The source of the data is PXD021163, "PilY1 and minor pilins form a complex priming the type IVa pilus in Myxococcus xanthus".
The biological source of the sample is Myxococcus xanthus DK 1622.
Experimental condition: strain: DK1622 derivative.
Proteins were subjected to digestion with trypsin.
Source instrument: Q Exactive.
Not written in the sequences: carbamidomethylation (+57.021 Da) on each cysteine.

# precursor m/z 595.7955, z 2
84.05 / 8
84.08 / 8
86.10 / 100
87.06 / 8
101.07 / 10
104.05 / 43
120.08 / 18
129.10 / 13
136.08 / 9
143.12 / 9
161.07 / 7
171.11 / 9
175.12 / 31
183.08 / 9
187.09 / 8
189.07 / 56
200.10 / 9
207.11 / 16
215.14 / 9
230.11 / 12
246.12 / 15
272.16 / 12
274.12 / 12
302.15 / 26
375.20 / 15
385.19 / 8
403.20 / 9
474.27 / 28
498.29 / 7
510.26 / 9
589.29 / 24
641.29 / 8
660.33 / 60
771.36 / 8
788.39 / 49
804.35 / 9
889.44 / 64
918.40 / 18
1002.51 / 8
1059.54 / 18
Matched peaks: 175.12 y1 +R; 375.20 y3 +AE; 474.27 y4 +V; 589.29 y5 +D; 660.33 y6 +A; 788.39 y7 +Q; 889.44 y8 +T; 1059.54 y10 +GL; 189.07 b2 +MG; 302.15 b3 +L; 403.20 b4 +T; 771.36 y7-NH3; 385.19 b4-H2O; 161.07 a2; 143.12 internal-GL-CO; 171.11 internal-GL; 200.10 internal-QA; 215.14 internal-LT; 230.11 internal-TQ; 272.16 internal-GLT; 84.05 immonium E-H2O; 86.10 immonium L/I; 101.07 immonium Q; 104.05 immonium M
Candidate: MGLTQADVAER (almost certain, 99%)
PTMs: none
Theoretical neutral mass: 1189.5761 Da
Error: +0.3 ppm
Precursor neutral mass: 1189.576 Da
Residues whose order the peaks leave open: A9-E10